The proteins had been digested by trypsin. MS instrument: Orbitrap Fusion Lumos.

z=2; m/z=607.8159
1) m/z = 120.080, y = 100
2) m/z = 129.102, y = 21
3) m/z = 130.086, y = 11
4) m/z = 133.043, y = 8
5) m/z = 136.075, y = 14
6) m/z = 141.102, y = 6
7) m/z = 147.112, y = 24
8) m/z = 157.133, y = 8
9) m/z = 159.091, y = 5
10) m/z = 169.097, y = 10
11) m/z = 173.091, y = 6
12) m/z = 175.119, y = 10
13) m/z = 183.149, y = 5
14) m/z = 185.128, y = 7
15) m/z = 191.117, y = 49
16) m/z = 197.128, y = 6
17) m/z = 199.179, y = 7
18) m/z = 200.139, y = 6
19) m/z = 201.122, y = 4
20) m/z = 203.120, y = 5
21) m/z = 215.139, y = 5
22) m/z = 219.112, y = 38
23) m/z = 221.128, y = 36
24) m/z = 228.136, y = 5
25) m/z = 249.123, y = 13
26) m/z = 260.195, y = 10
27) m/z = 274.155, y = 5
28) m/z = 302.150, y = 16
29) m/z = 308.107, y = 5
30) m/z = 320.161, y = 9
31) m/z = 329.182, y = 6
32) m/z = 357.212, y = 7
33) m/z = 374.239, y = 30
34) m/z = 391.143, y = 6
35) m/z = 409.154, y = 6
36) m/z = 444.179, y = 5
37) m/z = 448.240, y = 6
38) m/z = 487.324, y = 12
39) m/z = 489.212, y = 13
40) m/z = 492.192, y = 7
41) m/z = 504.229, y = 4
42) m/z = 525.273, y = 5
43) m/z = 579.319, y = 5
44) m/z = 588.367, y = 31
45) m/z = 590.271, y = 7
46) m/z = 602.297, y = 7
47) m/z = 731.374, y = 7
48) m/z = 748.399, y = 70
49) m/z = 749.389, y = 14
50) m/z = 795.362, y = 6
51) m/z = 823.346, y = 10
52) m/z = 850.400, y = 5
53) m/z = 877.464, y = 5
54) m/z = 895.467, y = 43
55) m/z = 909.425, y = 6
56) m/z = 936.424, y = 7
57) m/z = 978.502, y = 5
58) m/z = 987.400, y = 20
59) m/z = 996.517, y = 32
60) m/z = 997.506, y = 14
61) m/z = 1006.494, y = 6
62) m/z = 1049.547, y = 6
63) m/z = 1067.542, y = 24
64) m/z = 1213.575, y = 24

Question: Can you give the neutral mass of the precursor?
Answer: Neutral mass: 1213.617 Da; formula: (m/z − 1.00728) × 2.

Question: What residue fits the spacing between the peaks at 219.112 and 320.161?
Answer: The spacing of 101.049 matches threonine (T), whose residue mass is 101.048.

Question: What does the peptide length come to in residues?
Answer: The peptide has 10 residues.

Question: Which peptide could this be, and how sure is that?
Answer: FATFC(+57.02)TINLK [almost certain]

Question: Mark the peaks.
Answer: 147.11 (y1 +K) | 260.20 (y2 +L) | 374.24 (y3 +N) | 487.32 (y4 +I) | 588.37 (y5 +T) | 748.40 (y6 +C(+57.02)) | 895.47 (y7 +F) | 448.24 (y7(2+)) | 996.52 (y8 +T) | 1067.54 (y9 +A) | 219.11 (b2 +FA) | 320.16 (b3 +T) | 129.10 (y1-H2O) | 130.09 (y1-NH3) | 357.21 (y3-NH3) | 731.37 (y6-NH3) | 877.46 (y7-H2O) | 978.50 (y8-H2O) | 1049.55 (y9-H2O) | 525.27 (y9-H2O(2+)) | 302.15 (b3-H2O) | 191.12 (a2) | 173.09 (int(AT)) | 197.13 (int(TI-H2O)) | 200.14 (int(IN-CO)) | 215.14 (int(TI)) | 221.13 (int(TF-CO)) | 228.14 (int(IN)) | 249.12 (int(TF)) | 308.11 (int(FC(+57.02))) | 329.18 (int(TIN)) | 391.14 (int(TFC(+57.02)-H2O)) | 409.15 (int(TFC(+57.02))) | 489.21 (int(C(+57.02)TIN)) | 120.08 (immonium F) | 133.04 (immonium C(cam))

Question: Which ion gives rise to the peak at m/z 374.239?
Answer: m/z 374.239 is assigned as y3, that is, the last 3 residues (NLK), charge 1+.